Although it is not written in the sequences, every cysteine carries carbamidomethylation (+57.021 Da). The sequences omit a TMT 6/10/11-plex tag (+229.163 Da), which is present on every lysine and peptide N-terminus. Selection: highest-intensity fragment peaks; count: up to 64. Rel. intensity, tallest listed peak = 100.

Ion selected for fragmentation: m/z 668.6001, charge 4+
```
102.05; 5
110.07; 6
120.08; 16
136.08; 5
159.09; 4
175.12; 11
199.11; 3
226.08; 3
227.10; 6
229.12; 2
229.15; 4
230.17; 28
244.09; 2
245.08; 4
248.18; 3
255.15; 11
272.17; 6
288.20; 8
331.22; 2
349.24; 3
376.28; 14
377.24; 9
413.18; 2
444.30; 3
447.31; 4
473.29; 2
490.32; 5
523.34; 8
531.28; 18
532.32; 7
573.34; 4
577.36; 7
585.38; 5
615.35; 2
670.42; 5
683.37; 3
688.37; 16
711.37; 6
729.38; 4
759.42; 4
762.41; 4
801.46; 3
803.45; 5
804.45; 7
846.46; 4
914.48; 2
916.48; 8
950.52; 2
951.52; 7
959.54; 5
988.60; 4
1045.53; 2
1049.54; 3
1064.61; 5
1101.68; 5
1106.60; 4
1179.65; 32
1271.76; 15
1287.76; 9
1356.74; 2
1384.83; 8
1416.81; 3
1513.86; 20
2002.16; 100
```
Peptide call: WDPTANEDPEWILVEKDR
Confidence: 90%
Calculated monoisotopic mass: 2670.3695 Da | Backbone bonds with an ion: 8 of 17 | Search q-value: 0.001 | Protein match: Reticulocalbin-2 (RCN2, Q14257) | Location: 217-234 | Organism: Homo sapiens | Observed mass: 2670.371 Da
Peak assignments: 102.05: imm(E); 159.09: imm(W); 175.12: y1; 230.17: whole tag; 531.28: b2; 711.37: b4-H2O; 729.38: b4; 759.42: y4-NH3; 988.60: y6; 1101.68: y7; 1287.76: y8; 1416.81: y9; 1513.86: y10

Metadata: Sample source (organism): Homo sapiens. Sample conditions: material: esophageal biopsy; multiplexed: Barrett's esophagus, paired adjacent normal and non-Barrett's control biopsies. The digest was prepared with trypsin. Measurements were performed with Q Exactive HF-X as the instrument. The software merged each recognised isotope cluster into one peak at charge 1.